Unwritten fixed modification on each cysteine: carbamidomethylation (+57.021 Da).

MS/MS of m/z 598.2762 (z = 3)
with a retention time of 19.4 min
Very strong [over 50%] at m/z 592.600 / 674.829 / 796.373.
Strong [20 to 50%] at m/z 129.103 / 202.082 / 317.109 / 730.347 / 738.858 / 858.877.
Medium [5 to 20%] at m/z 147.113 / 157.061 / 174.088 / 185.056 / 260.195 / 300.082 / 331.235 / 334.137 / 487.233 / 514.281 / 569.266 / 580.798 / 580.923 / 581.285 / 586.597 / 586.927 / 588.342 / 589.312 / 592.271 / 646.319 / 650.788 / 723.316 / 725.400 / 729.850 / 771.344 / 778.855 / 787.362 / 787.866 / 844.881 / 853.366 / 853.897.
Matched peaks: 129.103 -> y1-H2O+, 147.113 -> y1+, 174.088 -> a2+, 185.056 -> b2-NH3+, 202.082 -> b2+, 260.195 -> y2+, 300.082 -> b3-NH3+, 317.109 -> b3+, 331.235 -> y3+, 569.266 -> y14+++, 580.798 -> y9++, 588.342 -> y5+, 592.271 -> precursor-H2O+++, 592.600 -> precursor-NH3+++, 646.319 -> y10++, 674.829 -> y11++, 725.400 -> y6+, 729.850 -> y12-H2O++, 730.347 -> y12-NH3++, 738.858 -> y12++, 787.362 -> y13-H2O++, 787.866 -> y13-NH3++, 796.373 -> y13++, 844.881 -> y14-NH3++
Call: SNDQGMCFKHQEALK - 99%
Modified residues: only the fixed ones | Formula: C74H117N23O25S2 | Monoisotopic mass: 1791.8032 Da | Precursor mass error: +2.0 ppm | Share of listed intensity explained: 78% | Bonds covered: 11 of 14

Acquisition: Conditions of this sample: run type: standard. Fragmented using HCD. The sample consists of synthetic peptides.